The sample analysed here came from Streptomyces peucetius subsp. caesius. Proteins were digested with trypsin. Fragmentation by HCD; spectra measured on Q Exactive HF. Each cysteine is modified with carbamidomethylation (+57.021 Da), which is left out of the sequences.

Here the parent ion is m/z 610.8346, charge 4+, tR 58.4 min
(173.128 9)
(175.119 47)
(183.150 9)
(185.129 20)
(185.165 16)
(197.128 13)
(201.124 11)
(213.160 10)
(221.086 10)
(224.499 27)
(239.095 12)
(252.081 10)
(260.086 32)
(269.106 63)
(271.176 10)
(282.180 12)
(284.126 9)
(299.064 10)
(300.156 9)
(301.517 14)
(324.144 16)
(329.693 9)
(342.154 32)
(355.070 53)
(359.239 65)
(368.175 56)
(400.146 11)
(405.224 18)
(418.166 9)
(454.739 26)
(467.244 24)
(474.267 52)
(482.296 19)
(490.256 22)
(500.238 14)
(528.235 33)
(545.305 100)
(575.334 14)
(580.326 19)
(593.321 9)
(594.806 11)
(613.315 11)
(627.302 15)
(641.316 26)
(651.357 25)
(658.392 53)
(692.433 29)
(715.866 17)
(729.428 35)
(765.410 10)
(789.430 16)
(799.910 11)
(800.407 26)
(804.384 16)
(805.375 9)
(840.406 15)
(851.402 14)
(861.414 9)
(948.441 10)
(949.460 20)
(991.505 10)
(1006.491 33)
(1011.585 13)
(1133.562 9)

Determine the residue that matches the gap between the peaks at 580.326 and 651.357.
Observed 71.031, residue mass 71.037, matched to alanine (A).

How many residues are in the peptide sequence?
The peptide is 25 residues long.

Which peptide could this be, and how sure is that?
MHVVLAGGGTAGHIEPALALADALR
Assignment confidence: almost certain, 99%

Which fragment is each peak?
mz,ion
175.12,y1+
185.13,int LA
185.17,int VL-CO
213.16,int VL
269.11,b2+
271.18,y2-NH3+
282.18,int PAL
300.16,int LAD
329.69,y6++
359.24,y3+
368.18,b3+
467.24,b4+
474.27,y4+
545.31,y5+
580.33,b5+
594.81,b13++
651.36,b6+
658.39,y6+
715.87,b15++
729.43,y7+
765.41,b8+
799.91,b17++